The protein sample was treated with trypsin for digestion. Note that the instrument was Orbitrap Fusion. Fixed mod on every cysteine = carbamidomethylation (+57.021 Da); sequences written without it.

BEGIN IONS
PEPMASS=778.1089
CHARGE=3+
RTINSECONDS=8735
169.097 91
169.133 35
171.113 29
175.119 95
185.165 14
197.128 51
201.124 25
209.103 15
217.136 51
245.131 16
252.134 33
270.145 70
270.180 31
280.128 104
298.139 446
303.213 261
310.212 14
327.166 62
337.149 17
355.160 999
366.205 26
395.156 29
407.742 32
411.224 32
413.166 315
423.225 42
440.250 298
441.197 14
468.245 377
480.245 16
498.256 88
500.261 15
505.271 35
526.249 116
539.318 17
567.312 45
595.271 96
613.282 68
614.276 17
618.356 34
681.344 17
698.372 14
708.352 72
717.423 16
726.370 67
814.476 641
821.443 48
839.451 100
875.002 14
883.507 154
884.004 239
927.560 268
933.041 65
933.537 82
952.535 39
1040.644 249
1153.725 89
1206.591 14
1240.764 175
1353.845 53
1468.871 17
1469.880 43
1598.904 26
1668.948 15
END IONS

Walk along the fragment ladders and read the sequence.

The precursor at m/z 778.1089 with charge 3+ has a neutral mass of 2331.305 Da.

Take water plus a proton (19.018) as the start and read the y series from the C-terminus:
y1 175.119: +156.101 = R
y2 303.213: +128.094 = K
y4 505.271: +202.058 = possibly A + M, or D + S
y5 618.356: +113.085 = L/I
y6 717.423: +99.067 = V
y7 814.476: +97.053 = P
y8 927.560: +113.084 = L/I
y9 1040.644: +113.084 = L/I
y10 1153.725: +113.081 = L/I
y11 1240.764: +87.039 = S
y12 1353.845: +113.081 = L/I
y13 1468.871: +115.026 = D
y15 1668.948: +200.077 = possibly A + E
MH+ - last y ion: 663.36 = a gap that this step does not resolve

The b ions, taken from the N-terminus, build up from a proton (1.007):
b 298.139: +297.132 = a gap that this step does not resolve
b 355.160: +57.021 = G
b 468.245: +113.085 = L/I
b 567.312: +99.067 = V

Joining the ladders at b 567.312 and y 1668.948: 97.06 = P

These steps get as far as <297.132>GLVP<200.077>DLSLLLPVL<202.058>KR, leaving the gaps open. Any L could be I.

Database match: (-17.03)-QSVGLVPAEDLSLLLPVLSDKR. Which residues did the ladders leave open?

297.132 Da is (-17.03)-QSV, whose residues add up to 297.132.
200.077 Da is AE, whose residues add up to 200.080.
202.058 Da is SD, whose residues add up to 202.059.
The peptide's calculated mass is 2331.305 Da.

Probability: 0.99
Explained peaks: internal PA at 169.097, internal VP-CO at 169.133, internal GL at 171.113, y1 at 175.119, internal VP at 197.128, internal LS at 201.124, a3 at 270.145, internal VGL at 270.180, b3-H2O at 280.128, b3 at 298.139, y2 at 303.213, internal LVP at 310.212, a4 at 327.166, b4-H2O at 337.149, b4 at 355.160, y7^2+ at 407.742, internal PAED at 413.166, a5 at 440.250, b5 at 468.245, y4 at 505.271, internal PAEDL at 526.249, a6 at 539.318, b6 at 567.312, internal PAEDLS at 613.282, y5 at 618.356, y6 at 717.423, y7 at 814.476, y16^2+ at 883.507, y16^2+ isotope at 884.004, y8 at 927.560, y17^2+ at 933.041, y17^2+ isotope at 933.537, y9 at 1040.644, y10 at 1153.725, y11 at 1240.764, y12 at 1353.845, y13 at 1468.871, y15 at 1668.948